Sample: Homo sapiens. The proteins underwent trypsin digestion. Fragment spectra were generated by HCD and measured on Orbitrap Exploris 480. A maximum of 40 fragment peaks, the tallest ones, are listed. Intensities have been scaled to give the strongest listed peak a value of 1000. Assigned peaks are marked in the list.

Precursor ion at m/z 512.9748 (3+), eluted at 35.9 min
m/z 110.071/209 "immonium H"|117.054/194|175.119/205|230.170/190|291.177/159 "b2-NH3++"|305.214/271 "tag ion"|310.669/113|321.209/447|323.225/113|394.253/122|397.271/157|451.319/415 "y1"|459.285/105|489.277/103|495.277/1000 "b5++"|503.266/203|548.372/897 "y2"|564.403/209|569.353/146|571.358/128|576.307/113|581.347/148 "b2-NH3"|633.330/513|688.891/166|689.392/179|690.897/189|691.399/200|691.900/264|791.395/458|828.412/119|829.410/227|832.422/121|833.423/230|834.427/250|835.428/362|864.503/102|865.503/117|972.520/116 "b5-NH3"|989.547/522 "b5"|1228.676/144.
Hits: {"(+304.21)-RHLYDPK(+304.21)": "75%"}
Neutral mass: 1535.903 Da